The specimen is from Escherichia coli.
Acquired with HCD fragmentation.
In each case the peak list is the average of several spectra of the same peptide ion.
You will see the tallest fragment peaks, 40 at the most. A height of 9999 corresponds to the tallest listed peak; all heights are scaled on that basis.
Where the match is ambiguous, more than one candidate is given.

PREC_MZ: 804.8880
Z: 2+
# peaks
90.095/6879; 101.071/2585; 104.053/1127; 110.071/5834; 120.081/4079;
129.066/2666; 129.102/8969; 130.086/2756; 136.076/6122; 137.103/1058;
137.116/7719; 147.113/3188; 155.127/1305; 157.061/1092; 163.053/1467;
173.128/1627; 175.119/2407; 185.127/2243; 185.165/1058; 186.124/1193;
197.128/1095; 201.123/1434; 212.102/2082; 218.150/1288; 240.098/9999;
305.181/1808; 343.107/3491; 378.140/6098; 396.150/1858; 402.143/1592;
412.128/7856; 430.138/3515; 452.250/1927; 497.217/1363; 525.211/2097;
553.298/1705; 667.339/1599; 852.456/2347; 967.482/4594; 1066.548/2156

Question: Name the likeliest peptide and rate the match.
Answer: {"Q(pyro)QCSLVDGKNTFSAK": "secure"}

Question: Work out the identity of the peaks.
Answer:
101.071  Imm-Q
120.081  Imm-F
129.102  y1-H2O
130.086  y1-NH3
147.113  y1
186.124  int(GK)
201.123  y2-NH3
212.102  a2
218.150  y2
240.098  b2
305.181  y3
343.107  b3
402.143  a4
412.128  b4-H2O
430.138  b4
452.250  y4
525.211  b5-H2O
553.298  y5
667.339  y6
852.456  y8
967.482  y9
1066.548  y10